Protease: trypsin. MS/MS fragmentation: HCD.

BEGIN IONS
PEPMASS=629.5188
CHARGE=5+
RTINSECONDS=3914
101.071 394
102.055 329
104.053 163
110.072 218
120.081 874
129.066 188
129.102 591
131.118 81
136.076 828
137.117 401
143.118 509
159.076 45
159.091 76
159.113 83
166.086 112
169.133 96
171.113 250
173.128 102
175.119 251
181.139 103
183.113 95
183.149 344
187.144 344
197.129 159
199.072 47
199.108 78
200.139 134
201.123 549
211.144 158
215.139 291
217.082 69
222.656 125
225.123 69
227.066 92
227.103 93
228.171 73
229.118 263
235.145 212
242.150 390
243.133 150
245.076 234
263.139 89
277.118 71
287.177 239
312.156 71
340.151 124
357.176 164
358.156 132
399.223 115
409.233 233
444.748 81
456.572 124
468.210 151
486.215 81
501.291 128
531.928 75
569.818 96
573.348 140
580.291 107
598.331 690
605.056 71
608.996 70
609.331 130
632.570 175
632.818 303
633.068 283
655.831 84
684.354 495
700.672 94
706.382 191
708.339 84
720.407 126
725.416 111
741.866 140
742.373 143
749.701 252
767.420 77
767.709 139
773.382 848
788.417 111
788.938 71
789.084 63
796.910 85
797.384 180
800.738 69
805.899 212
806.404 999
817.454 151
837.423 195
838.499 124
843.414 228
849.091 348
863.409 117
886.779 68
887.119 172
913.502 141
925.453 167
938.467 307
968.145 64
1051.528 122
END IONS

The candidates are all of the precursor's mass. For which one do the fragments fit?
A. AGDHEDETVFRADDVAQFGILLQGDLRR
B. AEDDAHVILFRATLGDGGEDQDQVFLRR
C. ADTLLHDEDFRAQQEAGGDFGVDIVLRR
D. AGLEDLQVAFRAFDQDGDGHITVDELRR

D.

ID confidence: 0.99
Marked peaks:
101.071 a2
102.055 imm. E
110.072 imm. H
120.081 imm. F
129.066 b2
143.118 int(GL-CO)
171.113 int(GL)
173.128 int(TV-CO)
175.119 y1
183.113 int(TV-H2O)
187.144 int(IT-CO)
197.129 int(IT-H2O)
201.123 int(TV)
215.139 int(IT)
217.082 int(ED-CO)
222.656 y3 2+
225.123 int(LE-H2O)
227.066 int(ED-H2O)
229.118 int(DL)
242.150 b3
243.133 int(LE)
245.076 int(ED)
287.177 y4 2+
357.176 int(DLQ)
399.223 y10 3+
444.748 y7 2+
456.572 y12 3+
468.210 b5-H2O
486.215 b5
501.291 y8 2+
569.818 y9 2+
573.348 y4
598.331 y10 2+
684.354 y12 2+
700.672 y18 3+
741.866 y13 2+
742.373 y13 2+ isotope
749.701 y19 3+
773.382 y20 3+
797.384 y14-NH3 2+
805.899 y14 2+
806.404 y21 3+
849.091 y22 3+
863.409 y15 2+
886.779 y23 3+
887.119 y23 3+ isotope
968.145 y25 3+